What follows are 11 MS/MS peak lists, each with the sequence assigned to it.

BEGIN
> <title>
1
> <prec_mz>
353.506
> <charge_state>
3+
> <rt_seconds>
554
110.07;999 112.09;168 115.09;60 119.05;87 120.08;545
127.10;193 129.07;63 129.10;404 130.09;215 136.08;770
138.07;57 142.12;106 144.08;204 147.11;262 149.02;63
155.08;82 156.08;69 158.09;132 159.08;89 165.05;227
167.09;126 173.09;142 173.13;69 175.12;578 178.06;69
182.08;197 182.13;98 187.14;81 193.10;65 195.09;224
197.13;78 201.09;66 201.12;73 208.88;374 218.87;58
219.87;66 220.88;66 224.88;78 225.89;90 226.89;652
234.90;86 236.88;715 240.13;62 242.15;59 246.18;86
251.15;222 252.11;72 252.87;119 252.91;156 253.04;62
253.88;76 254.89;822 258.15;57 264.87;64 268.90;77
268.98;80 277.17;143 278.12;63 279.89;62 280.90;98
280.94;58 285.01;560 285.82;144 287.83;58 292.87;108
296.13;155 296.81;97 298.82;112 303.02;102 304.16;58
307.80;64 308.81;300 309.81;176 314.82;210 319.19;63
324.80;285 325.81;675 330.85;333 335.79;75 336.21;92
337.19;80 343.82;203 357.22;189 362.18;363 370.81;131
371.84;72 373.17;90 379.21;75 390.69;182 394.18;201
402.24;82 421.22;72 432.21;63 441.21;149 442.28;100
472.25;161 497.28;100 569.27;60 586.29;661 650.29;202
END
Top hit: LTGHNDVM[Oxidation]R
Conf.: 90%
Close rivals: none close
Marked peaks: 175.12: y1 | 421.22: y3 | 650.29: y5 | 394.18: y6^2 | 158.09: y1-17 | 258.15: y2-64 | 357.22: y3-64 | 472.25: y4-64 | 586.29: y5-64 | 362.18: y6-64^2 | 197.13: b2-18 | 187.14: a2 | 110.07: imm H | 112.09: imm R-17

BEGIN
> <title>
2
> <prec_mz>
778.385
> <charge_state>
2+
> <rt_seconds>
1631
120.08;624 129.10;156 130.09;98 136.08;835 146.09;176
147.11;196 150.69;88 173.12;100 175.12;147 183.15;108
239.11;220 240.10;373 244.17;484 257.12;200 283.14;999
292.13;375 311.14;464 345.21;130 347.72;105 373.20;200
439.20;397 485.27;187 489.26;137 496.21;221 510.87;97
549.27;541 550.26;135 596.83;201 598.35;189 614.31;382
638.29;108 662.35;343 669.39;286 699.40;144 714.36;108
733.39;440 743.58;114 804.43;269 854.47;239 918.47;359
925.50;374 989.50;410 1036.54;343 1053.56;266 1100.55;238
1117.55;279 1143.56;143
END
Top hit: FYQQANAALGM[Oxidation]TPK
Conf.: 99%
Close rivals: none close
Marked peaks: 147.11: y1 | 244.17: y2 | 345.21: y3 | 549.27: y5 | 662.35: y6 | 733.39: y7 | 804.43: y8 | 918.47: y9 | 989.50: y10 | 311.14: b2 | 439.20: b3 | 638.29: b5 | 129.10: y1-18 | 130.09: y1-17 | 485.27: y5-64 | 598.35: y6-64 | 669.39: y7-64 | 854.47: y9-64 | 925.50: y10-64 | 1053.56: y11-64 | 1100.55: y11-17 | 614.31: y12-18^2 | 283.14: a2 | 257.12: int. QQ | 292.13: int. YQ | 120.08: imm F | 136.08: imm Y

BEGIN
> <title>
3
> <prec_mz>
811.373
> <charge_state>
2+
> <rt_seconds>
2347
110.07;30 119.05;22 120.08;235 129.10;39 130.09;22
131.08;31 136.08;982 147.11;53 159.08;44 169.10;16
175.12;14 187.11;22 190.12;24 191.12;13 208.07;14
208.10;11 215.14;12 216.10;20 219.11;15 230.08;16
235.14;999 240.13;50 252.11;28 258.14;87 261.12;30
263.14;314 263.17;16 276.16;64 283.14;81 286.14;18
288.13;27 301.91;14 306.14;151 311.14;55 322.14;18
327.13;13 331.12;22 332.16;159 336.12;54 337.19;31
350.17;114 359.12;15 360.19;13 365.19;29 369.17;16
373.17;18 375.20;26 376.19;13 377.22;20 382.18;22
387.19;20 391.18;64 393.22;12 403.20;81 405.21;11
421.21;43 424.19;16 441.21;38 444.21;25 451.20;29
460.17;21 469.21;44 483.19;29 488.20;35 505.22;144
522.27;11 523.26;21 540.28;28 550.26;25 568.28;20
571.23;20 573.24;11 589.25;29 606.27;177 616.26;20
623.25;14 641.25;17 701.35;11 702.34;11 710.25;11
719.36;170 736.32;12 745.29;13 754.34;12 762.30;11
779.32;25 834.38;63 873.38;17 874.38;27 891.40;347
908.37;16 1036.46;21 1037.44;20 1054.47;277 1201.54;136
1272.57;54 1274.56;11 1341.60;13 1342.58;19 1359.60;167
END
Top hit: YVSAFYGDLTNDEK
Conf.: 99%
Close rivals: none close
Marked peaks: 147.11: y1 | 276.16: y2 | 391.18: y3 | 505.22: y4 | 606.27: y5 | 719.36: y6 | 834.38: y7 | 891.40: y8 | 1054.47: y9 | 1201.54: y10 | 1272.57: y11 | 1359.60: y12 | 263.14: b2 | 350.17: b3 | 421.21: b4 | 568.28: b5 | 129.10: y1-18 | 130.09: y1-17 | 258.14: y2-18 | 373.17: y3-18 | 488.20: y4-17 | 589.25: y5-17 | 701.35: y6-18 | 874.38: y8-17 | 1036.46: y9-18 | 1037.44: y9-17 | 1341.60: y12-18 | 1342.58: y12-17 | 332.16: b3-18 | 403.20: b4-18 | 550.26: b5-18 | 235.14: a2 | 393.22: a4 | 540.28: a5 | 131.08: int. SA-28 | 159.08: int. SA | 169.10: int. VS-18 | 187.11: int. VS | 191.12: int. AF-28 | 215.14: int. LT | 216.10: int. TN | 219.11: int. AF | 230.08: int. ND | 283.14: int. FY-28 | 286.14: int. GDL | 288.13: int. SAF-18 | 306.14: int. SAF | 311.14: int. FY | 331.12: int. TND | 336.12: int. YGD | 359.12: int. NDE | 382.18: int. AFY | 387.19: int. GDLT | 405.21: int. VSAF | 444.21: int. DLTN | 469.21: int. SAFY | 483.19: int. FYGD | 120.08: imm F | 136.08: imm Y

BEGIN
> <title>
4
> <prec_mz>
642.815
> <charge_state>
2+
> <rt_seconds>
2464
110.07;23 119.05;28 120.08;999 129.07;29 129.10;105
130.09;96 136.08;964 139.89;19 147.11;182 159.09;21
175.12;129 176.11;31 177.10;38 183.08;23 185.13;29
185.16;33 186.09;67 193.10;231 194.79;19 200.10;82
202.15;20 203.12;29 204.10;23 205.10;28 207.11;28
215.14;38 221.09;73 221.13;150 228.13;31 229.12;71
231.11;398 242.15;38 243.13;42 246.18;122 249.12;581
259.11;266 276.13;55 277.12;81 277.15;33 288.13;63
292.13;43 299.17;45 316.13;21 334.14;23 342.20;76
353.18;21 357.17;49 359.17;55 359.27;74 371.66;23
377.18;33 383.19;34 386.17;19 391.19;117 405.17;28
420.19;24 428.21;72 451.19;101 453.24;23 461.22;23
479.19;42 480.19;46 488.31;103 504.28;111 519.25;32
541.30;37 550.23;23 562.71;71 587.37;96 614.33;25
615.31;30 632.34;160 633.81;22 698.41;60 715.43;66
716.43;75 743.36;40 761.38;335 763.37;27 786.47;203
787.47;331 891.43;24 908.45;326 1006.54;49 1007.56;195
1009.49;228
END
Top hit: AGFTFEQLSER
Conf.: 99%
Close rivals: none close
Marked peaks: 175.12: y1 | 391.19: y3 | 504.28: y4 | 632.34: y5 | 761.38: y6 | 908.45: y7 | 1009.49: y8 | 129.07: b2 | 276.13: b3 | 377.18: b4 | 614.33: y5-18 | 615.31: y5-17 | 743.36: y6-18 | 891.43: y7-17 | 359.17: b4-18 | 633.81: parent-18^2 | 405.17: int. FEQ | 120.08: imm F

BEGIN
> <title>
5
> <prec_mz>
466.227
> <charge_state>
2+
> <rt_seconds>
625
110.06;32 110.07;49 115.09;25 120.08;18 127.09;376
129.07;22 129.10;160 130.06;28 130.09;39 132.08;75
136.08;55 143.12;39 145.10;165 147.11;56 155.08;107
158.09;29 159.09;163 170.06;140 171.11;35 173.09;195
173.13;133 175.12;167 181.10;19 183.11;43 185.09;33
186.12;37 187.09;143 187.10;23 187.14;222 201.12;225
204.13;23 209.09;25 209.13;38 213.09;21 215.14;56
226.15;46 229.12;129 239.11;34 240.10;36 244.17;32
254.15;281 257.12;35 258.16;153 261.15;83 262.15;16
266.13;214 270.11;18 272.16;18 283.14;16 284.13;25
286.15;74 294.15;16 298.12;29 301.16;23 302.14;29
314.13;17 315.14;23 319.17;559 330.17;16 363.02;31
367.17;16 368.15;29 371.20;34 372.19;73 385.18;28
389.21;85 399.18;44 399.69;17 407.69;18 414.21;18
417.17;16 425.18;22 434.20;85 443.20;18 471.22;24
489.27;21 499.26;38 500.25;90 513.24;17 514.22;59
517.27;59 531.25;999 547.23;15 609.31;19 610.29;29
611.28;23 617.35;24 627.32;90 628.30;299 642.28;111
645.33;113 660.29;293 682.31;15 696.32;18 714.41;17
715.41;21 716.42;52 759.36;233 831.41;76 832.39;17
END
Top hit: ATVEPDGSR
Conf.: 99%
Close rivals: none close
Marked peaks: 175.12: y1 | 262.15: y2 | 319.17: y3 | 434.20: y4 | 531.25: y5 | 266.13: y5^2 | 660.29: y6 | 759.36: y7 | 173.09: b2 | 272.16: b3 | 158.09: y1-17 | 302.14: y3-17 | 417.17: y4-17 | 209.09: y4-17^2 | 513.24: y5-18 | 514.22: y5-17 | 257.12: y5-18^2 | 642.28: y6-18 | 155.08: b2-18 | 254.15: b3-18 | 145.10: a2 | 244.17: a3 | 173.13: int. TV-28 | 183.11: int. TV-18 | 185.09: int. PD-28 | 201.12: int. TV | 213.09: int. PD | 229.12: int. VE | 270.11: int. PDG | 330.17: int. TVE

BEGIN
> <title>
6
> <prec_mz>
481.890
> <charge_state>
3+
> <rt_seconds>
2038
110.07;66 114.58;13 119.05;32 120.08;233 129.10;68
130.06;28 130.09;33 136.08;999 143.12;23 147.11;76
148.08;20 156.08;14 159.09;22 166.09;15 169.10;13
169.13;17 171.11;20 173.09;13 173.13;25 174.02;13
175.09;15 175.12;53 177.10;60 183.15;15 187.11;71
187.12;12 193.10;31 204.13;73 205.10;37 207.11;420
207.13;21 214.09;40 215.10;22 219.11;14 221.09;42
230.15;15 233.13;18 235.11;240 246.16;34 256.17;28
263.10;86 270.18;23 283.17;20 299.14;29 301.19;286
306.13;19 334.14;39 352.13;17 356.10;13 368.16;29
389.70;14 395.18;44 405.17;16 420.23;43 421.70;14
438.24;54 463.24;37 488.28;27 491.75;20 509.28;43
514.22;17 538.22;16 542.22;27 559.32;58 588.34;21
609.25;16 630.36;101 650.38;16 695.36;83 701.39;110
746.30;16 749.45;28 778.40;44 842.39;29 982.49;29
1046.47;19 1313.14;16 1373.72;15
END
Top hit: AYYGFM[Oxidation]WAHPGK
Conf.: 99%
Close rivals: none close
Marked peaks: 147.11: y1 | 204.13: y2 | 301.19: y3 | 438.24: y4 | 509.28: y5 | 695.36: y6 | 842.39: y7 | 421.70: y7^2 | 1046.47: y9 | 235.11: b2 | 129.10: y1-18 | 130.09: y1-17 | 187.11: y2-17 | 283.17: y3-18 | 420.23: y4-18 | 778.40: y7-64 | 389.70: y7-64^2 | 982.49: y9-64 | 207.11: a2 | 177.10: int. GF-28 | 193.10: int. YG-28 | 205.10: int. GF | 221.09: int. YG | 352.13: int. GFM[Oxidation] | 395.18: int. WAH | 542.22: int. M[Oxidation]WAH | 110.07: imm H | 120.08: imm F | 136.08: imm Y | 159.09: imm W

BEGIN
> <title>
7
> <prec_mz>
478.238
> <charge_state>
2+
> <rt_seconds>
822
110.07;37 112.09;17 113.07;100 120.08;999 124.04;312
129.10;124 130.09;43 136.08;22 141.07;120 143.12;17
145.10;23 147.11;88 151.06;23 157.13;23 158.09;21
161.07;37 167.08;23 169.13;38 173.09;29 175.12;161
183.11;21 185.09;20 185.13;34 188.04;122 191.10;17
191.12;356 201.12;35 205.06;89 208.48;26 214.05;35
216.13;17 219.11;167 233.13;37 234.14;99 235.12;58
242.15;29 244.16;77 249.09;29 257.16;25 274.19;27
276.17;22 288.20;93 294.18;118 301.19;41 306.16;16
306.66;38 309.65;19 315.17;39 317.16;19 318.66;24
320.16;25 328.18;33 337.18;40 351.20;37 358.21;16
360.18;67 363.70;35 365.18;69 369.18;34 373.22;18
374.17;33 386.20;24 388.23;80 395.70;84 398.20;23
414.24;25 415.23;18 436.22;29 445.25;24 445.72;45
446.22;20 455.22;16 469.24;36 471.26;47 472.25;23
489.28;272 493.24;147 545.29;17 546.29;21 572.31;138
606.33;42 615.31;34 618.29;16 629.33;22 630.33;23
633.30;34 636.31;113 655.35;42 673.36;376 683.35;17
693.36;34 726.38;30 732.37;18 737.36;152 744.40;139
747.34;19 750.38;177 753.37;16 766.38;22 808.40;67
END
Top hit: FATM[Oxidation]TNVR
Conf.: 99%
Close rivals: none close
Marked peaks: 175.12: y1 | 274.19: y2 | 388.23: y3 | 489.28: y4 | 636.31: y5 | 318.66: y5^2 | 737.36: y6 | 369.18: y6^2 | 808.40: y7 | 219.11: b2 | 320.16: b3 | 158.09: y1-17 | 257.16: y2-17 | 471.26: y4-18 | 472.25: y4-17 | 572.31: y5-64 | 309.65: y5-18^2 | 673.36: y6-64 | 337.18: y6-64^2 | 360.18: y6-18^2 | 744.40: y7-64 | 395.70: y7-18^2 | 191.12: a2 | 145.10: int. AT-28 | 173.09: int. AT | 249.09: int. TM[Oxidation] | 112.09: imm R-17 | 120.08: imm F

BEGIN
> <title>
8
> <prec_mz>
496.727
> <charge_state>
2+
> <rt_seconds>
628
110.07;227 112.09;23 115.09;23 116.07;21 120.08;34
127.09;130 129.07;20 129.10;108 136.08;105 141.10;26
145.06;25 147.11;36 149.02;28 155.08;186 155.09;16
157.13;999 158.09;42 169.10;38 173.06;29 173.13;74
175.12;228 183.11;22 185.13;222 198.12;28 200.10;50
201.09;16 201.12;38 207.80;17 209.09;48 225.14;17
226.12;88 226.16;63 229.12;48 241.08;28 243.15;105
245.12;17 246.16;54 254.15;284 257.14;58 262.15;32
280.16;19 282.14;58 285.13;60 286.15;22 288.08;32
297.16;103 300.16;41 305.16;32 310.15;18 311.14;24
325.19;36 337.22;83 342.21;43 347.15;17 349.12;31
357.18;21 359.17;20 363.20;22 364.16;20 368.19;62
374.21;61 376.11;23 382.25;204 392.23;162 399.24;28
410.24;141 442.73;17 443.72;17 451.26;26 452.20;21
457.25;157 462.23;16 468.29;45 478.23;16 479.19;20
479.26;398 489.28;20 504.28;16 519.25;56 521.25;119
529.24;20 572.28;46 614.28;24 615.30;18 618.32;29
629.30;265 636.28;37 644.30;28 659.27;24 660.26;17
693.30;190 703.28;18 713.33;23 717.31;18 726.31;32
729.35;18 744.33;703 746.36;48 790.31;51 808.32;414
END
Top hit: ALDGDM[Oxidation]QAR
Conf.: 99%
Close rivals: none close
Marked peaks: 175.12: y1 | 246.16: y2 | 374.21: y3 | 521.25: y4 | 636.28: y5 | 693.30: y6 | 347.15: y6^2 | 808.32: y7 | 185.13: b2 | 300.16: b3 | 158.09: y1-17 | 457.25: y4-64 | 572.28: y5-64 | 629.30: y6-64 | 744.33: y7-64 | 790.31: y7-18 | 452.20: y8-18^2 | 282.14: b3-18 | 157.13: a2 | 288.08: int. DGD | 112.09: imm R-17

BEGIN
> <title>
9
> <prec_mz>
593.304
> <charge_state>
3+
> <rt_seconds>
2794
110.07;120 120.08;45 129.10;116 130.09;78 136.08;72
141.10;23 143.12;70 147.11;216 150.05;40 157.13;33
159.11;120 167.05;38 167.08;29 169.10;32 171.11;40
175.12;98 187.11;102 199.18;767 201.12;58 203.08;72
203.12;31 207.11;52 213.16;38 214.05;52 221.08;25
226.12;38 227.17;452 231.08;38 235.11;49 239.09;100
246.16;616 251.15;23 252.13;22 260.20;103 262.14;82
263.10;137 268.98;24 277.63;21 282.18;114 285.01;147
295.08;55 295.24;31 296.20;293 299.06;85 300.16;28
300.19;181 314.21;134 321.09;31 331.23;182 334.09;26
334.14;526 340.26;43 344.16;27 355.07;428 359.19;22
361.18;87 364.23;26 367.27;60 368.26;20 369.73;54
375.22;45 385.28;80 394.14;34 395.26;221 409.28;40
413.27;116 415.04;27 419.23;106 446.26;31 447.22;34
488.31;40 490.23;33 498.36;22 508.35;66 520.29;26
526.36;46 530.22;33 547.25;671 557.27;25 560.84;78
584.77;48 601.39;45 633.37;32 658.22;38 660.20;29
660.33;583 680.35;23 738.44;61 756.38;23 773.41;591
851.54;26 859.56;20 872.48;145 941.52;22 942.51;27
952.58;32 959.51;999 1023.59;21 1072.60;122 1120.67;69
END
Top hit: M[Oxidation]M[Oxidation]YAEPATLHLLLDK
Conf.: 90%
Close rivals: none close
Marked peaks: 147.11: y1 | 262.14: y2 | 375.22: y3 | 488.31: y4 | 601.39: y5 | 738.44: y6 | 369.73: y6^2 | 851.54: y7 | 952.58: y8 | 1120.67: y10 | 560.84: y10^2 | 295.08: b2 | 658.22: b5 | 129.10: y1-18 | 130.09: y1-17 | 231.08: b2-64 | 394.14: b3-64 | 110.07: imm H | 136.08: imm Y

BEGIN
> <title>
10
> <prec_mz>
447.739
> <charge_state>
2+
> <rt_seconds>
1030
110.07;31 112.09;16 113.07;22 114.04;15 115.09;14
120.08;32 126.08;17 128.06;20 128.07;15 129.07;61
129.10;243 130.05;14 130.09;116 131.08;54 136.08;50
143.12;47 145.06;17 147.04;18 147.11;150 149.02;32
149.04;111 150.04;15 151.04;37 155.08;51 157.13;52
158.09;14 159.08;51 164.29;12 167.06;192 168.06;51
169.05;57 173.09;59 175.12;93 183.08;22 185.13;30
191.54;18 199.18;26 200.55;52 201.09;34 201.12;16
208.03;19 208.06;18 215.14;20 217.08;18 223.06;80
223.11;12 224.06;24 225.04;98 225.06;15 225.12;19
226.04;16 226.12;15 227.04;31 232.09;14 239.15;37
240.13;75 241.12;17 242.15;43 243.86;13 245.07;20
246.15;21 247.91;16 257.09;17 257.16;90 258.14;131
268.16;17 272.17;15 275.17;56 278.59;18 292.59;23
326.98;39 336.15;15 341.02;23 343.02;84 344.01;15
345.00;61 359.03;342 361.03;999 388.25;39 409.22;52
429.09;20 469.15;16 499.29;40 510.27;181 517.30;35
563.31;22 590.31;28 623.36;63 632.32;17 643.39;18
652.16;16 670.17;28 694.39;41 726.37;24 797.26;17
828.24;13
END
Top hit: EAALTYAR
Conf.: 90%
Close rivals: none close
Marked peaks: 175.12: y1 | 246.15: y2 | 409.22: y3 | 510.27: y4 | 694.39: y6 | 201.09: b2 | 158.09: y1-17 | 183.08: b2-18 | 173.09: a2 | 112.09: imm R-17 | 136.08: imm Y

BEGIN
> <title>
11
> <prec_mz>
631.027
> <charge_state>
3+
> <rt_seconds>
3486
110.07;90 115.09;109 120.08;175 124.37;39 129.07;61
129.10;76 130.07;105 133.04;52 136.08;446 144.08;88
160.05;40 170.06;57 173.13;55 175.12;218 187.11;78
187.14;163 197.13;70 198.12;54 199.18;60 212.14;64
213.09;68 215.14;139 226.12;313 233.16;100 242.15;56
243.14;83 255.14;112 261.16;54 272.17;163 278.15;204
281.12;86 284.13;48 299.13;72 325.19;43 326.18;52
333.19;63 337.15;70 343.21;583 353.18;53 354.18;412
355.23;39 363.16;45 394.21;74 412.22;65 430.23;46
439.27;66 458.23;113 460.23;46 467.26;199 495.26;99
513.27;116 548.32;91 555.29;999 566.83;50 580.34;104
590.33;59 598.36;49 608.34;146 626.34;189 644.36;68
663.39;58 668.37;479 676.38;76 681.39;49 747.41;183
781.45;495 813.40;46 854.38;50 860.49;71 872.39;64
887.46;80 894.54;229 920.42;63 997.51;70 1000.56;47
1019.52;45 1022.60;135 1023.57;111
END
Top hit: AGSTLTIPQQLILPDAPR
Conf.: 99%
Close rivals: none close
Marked peaks: 175.12: y1 | 272.17: y2 | 343.21: y3 | 458.23: y4 | 555.29: y5 | 278.15: y5^2 | 668.37: y6 | 781.45: y7 | 894.54: y8 | 1022.60: y9 | 129.07: b2 | 430.23: b5 | 644.36: b7 | 255.14: y2-17 | 326.18: y3-17 | 299.13: b4-18 | 412.22: b5-18 | 513.27: b6-18 | 187.14: int. TL-28 | 197.13: int. TL-18 | 198.12: int. PQ-28 | 213.09: int. PD | 215.14: int. TL | 226.12: int. PQ | 242.15: int. QL | 354.18: int. PQQ | 467.26: int. IPQQ | 580.34: int. PQQLI

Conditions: Proteins were subjected to digestion with trypsin. Instrument: Q Exactive (fragmentation by HCD).